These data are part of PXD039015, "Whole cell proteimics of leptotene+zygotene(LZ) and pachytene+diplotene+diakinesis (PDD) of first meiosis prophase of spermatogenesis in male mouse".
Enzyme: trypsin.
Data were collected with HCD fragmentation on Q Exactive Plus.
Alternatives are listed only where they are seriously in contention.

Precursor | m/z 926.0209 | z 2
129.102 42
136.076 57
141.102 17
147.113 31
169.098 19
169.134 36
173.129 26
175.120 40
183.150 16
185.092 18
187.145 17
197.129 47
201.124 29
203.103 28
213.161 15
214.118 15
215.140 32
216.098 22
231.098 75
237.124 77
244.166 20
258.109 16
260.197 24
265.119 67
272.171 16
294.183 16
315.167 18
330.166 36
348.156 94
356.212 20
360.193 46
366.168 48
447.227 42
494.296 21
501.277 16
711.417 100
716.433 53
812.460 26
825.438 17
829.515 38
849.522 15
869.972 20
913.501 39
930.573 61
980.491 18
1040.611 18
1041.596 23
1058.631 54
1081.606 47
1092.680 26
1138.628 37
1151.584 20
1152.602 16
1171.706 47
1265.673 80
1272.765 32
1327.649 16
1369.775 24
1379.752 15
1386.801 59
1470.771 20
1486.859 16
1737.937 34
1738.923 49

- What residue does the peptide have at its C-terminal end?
  The residue is lysine (K).

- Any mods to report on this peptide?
  Negative.

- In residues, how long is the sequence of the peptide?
  Residues: 16.

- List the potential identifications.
  TYTVNTLQTLTNQLLK [almost certain]

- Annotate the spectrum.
  129.102 [y1-H2O]; 136.076 [imm. Y]; 147.113 [y1]; 237.124 [a2]; 260.197 [y2]; 265.119 [b2]; 315.167 [internal TVN]; 348.156 [b3-H2O]; 366.168 [b3]; 447.227 [b4-H2O]; 716.433 [y6]; 829.515 [y7]; 930.573 [y8]; 1040.611 [y9-H2O]; 1041.596 [y9-NH3]; 1058.631 [y9]; 1171.706 [y10]; 1272.765 [y11]; 1369.775 [y12-NH3]; 1386.801 [y12]

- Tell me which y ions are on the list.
  y1, y2, y6, y7, y8, y9, y10, y11 and y12.

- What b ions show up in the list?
  b2 and b3.

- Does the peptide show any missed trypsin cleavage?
  Zero.

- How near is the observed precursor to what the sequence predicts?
  The mass error is +6.7 ppm, as the calculated m/z is 926.0147.